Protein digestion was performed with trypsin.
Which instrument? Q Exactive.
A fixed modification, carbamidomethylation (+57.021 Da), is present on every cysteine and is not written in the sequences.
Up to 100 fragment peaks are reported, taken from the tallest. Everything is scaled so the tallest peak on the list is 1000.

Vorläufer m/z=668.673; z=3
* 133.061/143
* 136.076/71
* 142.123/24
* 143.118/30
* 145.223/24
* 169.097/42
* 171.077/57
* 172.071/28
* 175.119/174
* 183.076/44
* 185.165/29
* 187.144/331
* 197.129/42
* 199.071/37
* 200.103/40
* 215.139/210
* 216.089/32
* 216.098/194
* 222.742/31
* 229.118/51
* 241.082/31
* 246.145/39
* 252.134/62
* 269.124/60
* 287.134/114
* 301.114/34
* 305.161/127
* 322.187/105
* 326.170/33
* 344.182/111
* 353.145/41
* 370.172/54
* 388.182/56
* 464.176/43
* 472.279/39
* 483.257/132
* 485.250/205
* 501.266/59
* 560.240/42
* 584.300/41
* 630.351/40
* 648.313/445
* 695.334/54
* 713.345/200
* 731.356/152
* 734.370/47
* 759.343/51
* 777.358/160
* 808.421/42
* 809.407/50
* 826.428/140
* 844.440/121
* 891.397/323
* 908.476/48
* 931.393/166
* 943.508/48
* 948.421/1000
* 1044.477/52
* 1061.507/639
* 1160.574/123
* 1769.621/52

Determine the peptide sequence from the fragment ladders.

The precursor ion (m/z 668.673, charge 3+) has a neutral mass of 2002.997 Da.

The y series goes from the C-terminus, and its starting value is water plus a proton (19.018):
y1 175.119: +156.101 = R
y2 322.187: +147.068 = F
y3 485.250: +163.063 = Y
y4 648.313: +163.063 = Y
y5 777.358: +129.045 = E
y6 891.397: +114.039 = N
y7 948.421: +57.024 = G
y8 1061.507: +113.086 = L/I
y9 1160.574: +99.067 = V
From the last y ion to the intact peptide (MH+): 843.43 = a gap (residues unknown)

b-ion series, N-terminus onward, starting at 1.007 (a proton):
b2 216.098: +215.091 = possibly N + T, or Q + S (order not shown)
b3 287.134: +71.036 = A
b4 388.182: +101.048 = T
b5 501.266: +113.084 = L/I
b7 731.356: +230.090 = possibly E + T, or M + V (order not shown)
b8 844.440: +113.084 = L/I
b9 943.508: +99.068 = V

Putting the steps together: <gap 215.091>ATL<gap 230.090>LVLGNEYYFR. This is not a full sequence. Read L as L or I.

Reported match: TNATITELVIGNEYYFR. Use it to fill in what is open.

The gap of 215.091 is TN, calculated 215.091.
The gap of 230.090 is TE, calculated 230.090.
Whole peptide: calculated 2003.000 Da, measured 2002.997.

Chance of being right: 0.99
Peak identities: imm. Y 136.076, int(GN) 172.071, y1+ 175.119, int(TI-CO) 187.144, int(TI-H2O) 197.129, b2-NH3+ 199.071, int(TI) 215.139, b2+ 216.098, b3-H2O+ 269.124, b3+ 287.134, int(GNE) 301.114, y2-NH3+ 305.161, y2+ 322.187, int(ITE-H2O) 326.170, int(ITE) 344.182, b4-H2O+ 370.172, b4+ 388.182, int(GNEY) 464.176, b5-H2O+ 483.257, y3+ 485.250, b5+ 501.266, b6-H2O+ 584.300, y4+ 648.313, b7-H2O+ 713.345, b7+ 731.356, y5-H2O+ 759.343, y5+ 777.358, b8-H2O+ 826.428, b8+ 844.440, y6+ 891.397, y7-NH3+ 931.393, b9+ 943.508, y7+ 948.421, y8-NH3+ 1044.477, y8+ 1061.507, y9+ 1160.574